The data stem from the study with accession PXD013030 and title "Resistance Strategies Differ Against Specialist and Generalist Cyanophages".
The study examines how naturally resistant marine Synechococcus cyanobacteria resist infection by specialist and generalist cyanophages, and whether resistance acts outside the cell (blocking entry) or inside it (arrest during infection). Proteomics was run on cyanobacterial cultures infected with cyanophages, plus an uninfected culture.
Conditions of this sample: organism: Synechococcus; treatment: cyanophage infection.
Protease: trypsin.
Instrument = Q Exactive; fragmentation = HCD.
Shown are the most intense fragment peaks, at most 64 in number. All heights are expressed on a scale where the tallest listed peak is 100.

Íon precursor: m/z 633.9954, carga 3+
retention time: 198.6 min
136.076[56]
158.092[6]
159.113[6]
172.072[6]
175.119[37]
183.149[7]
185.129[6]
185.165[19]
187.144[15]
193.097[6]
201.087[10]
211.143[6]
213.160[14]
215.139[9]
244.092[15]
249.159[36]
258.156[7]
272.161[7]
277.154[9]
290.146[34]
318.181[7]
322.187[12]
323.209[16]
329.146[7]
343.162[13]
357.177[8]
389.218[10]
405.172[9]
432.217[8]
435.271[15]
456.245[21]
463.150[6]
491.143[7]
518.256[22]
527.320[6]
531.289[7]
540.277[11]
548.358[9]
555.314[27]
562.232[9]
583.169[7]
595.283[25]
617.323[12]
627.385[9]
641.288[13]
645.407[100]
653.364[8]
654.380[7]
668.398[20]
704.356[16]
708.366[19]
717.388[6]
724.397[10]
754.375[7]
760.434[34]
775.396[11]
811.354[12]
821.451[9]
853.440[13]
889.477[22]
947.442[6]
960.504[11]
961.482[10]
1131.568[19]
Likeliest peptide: AEQAPAPTAELLLYAADR, probability 0.90
Formula: C84H134N22O28 | Intensity explained: 22% | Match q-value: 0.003 | Observed mass: 1898.964 Da | Order taken from the database: A1-E2, A4-L11
Labelled peaks:
136.076[56] = imm. Y
158.092[6] = y(1)-NH3
159.113[6] = unassigned
172.072[6] = unassigned
175.119[37] = y(1)
183.149[7] = unassigned
185.129[6] = unassigned
185.165[19] = unassigned
187.144[15] = unassigned
193.097[6] = unassigned
201.087[10] = b(2)
211.143[6] = unassigned
213.160[14] = unassigned
215.139[9] = unassigned
244.092[15] = unassigned
249.159[36] = unassigned
258.156[7] = unassigned
272.161[7] = unassigned
277.154[9] = unassigned
290.146[34] = y(2)
318.181[7] = unassigned
322.187[12] = unassigned
323.209[16] = unassigned
329.146[7] = b(3)
343.162[13] = unassigned
357.177[8] = unassigned
389.218[10] = unassigned
405.172[9] = unassigned
432.217[8] = y(4)
435.271[15] = unassigned
456.245[21] = unassigned
463.150[6] = unassigned
491.143[7] = unassigned
518.256[22] = unassigned
527.320[6] = unassigned
531.289[7] = unassigned
540.277[11] = unassigned
548.358[9] = unassigned
555.314[27] = unassigned
562.232[9] = unassigned
583.169[7] = unassigned
595.283[25] = y(5)
617.323[12] = unassigned
627.385[9] = unassigned
641.288[13] = unassigned
645.407[100] = unassigned
653.364[8] = unassigned
654.380[7] = unassigned
668.398[20] = unassigned
704.356[16] = unassigned
708.366[19] = y(6)
717.388[6] = unassigned
724.397[10] = unassigned
754.375[7] = unassigned
760.434[34] = unassigned
775.396[11] = unassigned
811.354[12] = unassigned
821.451[9] = y(7)
853.440[13] = unassigned
889.477[22] = unassigned
947.442[6] = unassigned
960.504[11] = unassigned
961.482[10] = unassigned
1131.568[19] = unassigned